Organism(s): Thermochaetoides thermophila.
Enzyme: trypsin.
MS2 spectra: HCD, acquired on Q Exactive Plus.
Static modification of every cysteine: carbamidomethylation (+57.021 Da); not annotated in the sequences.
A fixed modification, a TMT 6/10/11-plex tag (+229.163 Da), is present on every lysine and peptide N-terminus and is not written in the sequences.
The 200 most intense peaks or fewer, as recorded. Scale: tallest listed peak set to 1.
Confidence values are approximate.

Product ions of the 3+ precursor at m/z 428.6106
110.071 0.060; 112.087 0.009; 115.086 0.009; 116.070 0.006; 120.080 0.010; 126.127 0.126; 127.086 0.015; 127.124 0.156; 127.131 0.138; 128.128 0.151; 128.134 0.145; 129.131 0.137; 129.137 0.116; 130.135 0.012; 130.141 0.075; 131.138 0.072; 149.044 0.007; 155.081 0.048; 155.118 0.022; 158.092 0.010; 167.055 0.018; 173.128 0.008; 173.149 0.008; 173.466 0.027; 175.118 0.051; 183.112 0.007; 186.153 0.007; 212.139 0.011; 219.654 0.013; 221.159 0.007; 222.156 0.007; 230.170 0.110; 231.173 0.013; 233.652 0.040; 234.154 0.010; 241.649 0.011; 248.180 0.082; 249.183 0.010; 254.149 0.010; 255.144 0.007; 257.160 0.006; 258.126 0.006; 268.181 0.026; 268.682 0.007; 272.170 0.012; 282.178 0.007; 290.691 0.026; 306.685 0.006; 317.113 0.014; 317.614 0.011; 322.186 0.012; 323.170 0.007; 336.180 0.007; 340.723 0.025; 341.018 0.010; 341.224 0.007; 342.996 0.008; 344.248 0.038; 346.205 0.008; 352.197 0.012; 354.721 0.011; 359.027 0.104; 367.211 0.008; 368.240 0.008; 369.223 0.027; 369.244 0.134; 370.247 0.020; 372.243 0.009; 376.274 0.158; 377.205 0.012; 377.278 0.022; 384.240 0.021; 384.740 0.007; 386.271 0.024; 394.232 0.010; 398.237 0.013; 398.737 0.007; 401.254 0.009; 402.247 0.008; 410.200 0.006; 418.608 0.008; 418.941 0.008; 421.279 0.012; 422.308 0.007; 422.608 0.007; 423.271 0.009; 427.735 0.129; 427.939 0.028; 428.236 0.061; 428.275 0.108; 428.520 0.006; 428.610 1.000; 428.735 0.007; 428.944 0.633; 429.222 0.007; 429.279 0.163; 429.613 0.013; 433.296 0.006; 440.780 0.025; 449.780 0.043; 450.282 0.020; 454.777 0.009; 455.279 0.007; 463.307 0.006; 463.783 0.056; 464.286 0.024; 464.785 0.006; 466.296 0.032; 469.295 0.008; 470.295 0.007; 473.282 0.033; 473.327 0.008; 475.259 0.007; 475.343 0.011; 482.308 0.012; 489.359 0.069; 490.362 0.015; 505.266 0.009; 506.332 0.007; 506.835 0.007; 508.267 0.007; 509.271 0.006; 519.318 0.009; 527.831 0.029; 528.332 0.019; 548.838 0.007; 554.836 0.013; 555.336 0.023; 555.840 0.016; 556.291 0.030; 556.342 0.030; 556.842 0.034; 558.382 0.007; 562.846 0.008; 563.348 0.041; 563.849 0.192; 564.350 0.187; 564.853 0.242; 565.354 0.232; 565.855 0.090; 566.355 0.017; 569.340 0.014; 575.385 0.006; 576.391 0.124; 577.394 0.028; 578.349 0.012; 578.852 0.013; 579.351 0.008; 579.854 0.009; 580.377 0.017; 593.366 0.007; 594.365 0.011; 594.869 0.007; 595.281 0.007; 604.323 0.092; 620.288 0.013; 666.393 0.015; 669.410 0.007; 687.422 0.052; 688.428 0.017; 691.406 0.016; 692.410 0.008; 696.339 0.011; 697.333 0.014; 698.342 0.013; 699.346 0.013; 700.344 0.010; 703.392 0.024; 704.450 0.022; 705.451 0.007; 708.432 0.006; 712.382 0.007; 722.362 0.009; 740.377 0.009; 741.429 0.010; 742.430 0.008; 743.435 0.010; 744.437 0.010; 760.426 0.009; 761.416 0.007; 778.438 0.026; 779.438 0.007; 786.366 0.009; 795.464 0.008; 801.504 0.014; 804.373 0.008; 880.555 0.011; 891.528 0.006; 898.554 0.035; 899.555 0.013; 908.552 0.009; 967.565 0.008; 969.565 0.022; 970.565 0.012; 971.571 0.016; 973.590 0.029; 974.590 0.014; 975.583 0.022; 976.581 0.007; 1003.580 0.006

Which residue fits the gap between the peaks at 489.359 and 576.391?
The gap amounts to 87.032; the matching residue is serine (S) at residue mass 87.032.

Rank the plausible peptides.
1. RPPQSLK, 99%

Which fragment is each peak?
112.087: immonium R-NH3; 126.127: reporter; 127.124: reporter; 127.131: reporter; 128.128: reporter; 128.134: reporter; 129.131: reporter; 129.137: reporter; 130.135: reporter; 130.141: reporter; 131.138: reporter; 230.170: whole tag; 231.173: whole tag iso1; 233.652: b2-NH3^2+; 234.154: b2-NH3^2+ iso1; 282.178: b3-NH3^2+; 290.691: b3^2+; 323.170: internal PPQ; 346.205: b4-NH3^2+; 354.721: b4^2+; 376.274: y1; 377.278: y1 iso1; 386.271: b1; 398.237: b5^2+; 398.737: b5^2+ iso1; 401.254: y5^2+; 410.200: internal PPQS; 422.608: precursor-H2O^3+; 428.610: precursor^3+; 428.944: precursor^3+ iso1; 429.279: precursor^3+ iso2; 429.613: precursor^3+ iso3; 440.780: y6-H2O^2+; 449.780: y6^2+; 450.282: y6^2+ iso1; 454.777: b6^2+; 455.279: b6^2+ iso1; 466.296: b2-NH3; 489.359: y2; 490.362: y2 iso1; 558.382: y3-H2O; 563.348: b3-NH3; 576.391: y3; 577.394: y3 iso1; 580.377: b3; 687.422: y4-NH3; 688.428: y4-NH3 iso1; 691.406: b4-NH3; 692.410: b4-NH3 iso1; 704.450: y4; 705.451: y4 iso1; 708.432: b4; 778.438: b5-NH3; 779.438: b5-NH3 iso1; 795.464: b5; 801.504: y5; 880.555: a6; 891.528: b6-NH3; 898.554: y6; 899.555: y6 iso1; 908.552: b6

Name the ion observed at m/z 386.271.
The peak at m/z 386.271 is b1: the first residue (R), charge 1+.

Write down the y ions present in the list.
y1, y2, y3, y4, y5 and y6.

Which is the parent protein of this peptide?
P-type Na(+) transporter (CTHT_0020740, G0S3E6, Chaetomium thermophilum), residues 837 to 843 (other genes whose proteins hold it: 1).

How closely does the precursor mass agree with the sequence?
m/z (calc) = 428.6115; error = -2.1 ppm.